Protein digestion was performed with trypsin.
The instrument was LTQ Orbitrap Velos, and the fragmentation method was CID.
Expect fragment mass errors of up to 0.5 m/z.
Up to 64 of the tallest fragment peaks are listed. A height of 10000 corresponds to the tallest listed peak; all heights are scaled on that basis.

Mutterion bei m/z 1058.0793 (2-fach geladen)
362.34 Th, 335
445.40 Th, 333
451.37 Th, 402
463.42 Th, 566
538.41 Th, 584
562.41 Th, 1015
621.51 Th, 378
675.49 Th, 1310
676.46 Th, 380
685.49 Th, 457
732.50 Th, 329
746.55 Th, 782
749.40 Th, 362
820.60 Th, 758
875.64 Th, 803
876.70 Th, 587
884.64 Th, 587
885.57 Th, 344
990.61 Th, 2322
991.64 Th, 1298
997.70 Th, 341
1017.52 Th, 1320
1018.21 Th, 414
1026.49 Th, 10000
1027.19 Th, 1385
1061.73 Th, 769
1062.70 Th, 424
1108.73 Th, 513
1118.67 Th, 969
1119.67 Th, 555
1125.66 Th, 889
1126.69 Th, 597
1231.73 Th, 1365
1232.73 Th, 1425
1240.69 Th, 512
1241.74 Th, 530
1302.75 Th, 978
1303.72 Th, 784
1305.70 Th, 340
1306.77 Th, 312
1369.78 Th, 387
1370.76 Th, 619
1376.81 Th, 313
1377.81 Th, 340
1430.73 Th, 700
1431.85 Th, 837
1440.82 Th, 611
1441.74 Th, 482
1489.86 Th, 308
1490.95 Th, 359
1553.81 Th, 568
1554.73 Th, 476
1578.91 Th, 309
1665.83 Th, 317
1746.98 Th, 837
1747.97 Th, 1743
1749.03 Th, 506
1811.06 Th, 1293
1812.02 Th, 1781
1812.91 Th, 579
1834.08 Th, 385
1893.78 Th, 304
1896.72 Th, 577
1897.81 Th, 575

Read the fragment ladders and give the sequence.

The precursor appears at m/z 1058.0793 with charge 2+; its neutral mass is 2114.144 Da.

From a start of water plus a proton (19.018), the y ions read from the C-terminal end:
y1 451.37: +432.35 = K(+304.21)
y2 538.41: +87.04 = S
y ion 884.64: +346.23 = a gap (could be C(+57.02) + W, in either order)
y ion 997.70: +113.06 = L/I
y ion 1125.66: +127.96 = Q
y ion 1240.69: +115.03 = D
y ion 1369.78: +129.09 = E
y ion 1440.82: +71.04 = A
y ion 1553.81: +112.99 = L/I
MH+ minus the last y ion: 561.34 = a gap (could be A + W, or C(+57.02) + P, or E + Q, or R + T, after taking off the terminal +304.21, in either order)

Reading the b ions from the N-terminus, with a proton (1.007) as the start:
b1 362.34: +361.33 = G with the terminal +304.21
b2 463.42: +101.08 = T
b3 562.41: +98.99 = V
b4 675.49: +113.08 = L/I
b5 746.55: +71.06 = A
b6 875.64: +129.09 = E
b7 990.61: +114.97 = D
b8 1118.67: +128.06 = Q
b9 1231.73: +113.06 = L/I
b10 1302.75: +71.02 = A
b11 1430.73: +127.98 = Q
The last b ion falls 666.41 short of MH+ minus water, which corresponds to an open gap

Given the precursor mass, the b ion at 1430.73 and the y ion at 538.41 break bonds that are 147.02 apart: perhaps F, or M(+15.99)

These singly charged ions give only part of the sequence: [+304.2054]-GTVLAEDQLAQ(147.02 Da)SK[+304.2054]. Mass does not tell L from I, so L stands for either.

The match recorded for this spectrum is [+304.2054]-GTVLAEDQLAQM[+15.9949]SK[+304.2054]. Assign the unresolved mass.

147.02 Da is M[+15.9949], whose residues add up to 147.035.
The whole peptide comes to 2114.150 Da, against 2114.144 measured.

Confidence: very strong
Peak assignments: y1 = 451.37 | y2 = 538.41 | y5 = 884.64 | y6 = 997.70 | y7 = 1125.66 | y8 = 1240.69 | y9 = 1369.78 | y10 = 1440.82 | y11 = 1553.81 | b1 = 362.34 | b2 = 463.42 | b3 = 562.41 | b4 = 675.49 | b5 = 746.55 | b6 = 875.64 | b7 = 990.61 | b8 = 1118.67 | b9 = 1231.73 | b10 = 1302.75 | b11 = 1430.73 | y7-NH3 = 1108.73 | b2-H2O = 445.40 | b4 iso1 = 676.46 | y5 iso1 = 885.57 | b7 iso1 = 991.64 | b8 iso1 = 1119.67 | y7 iso1 = 1126.69 | b10 iso1 = 1303.72 | y10 iso1 = 1441.74 | y11 iso1 = 1554.73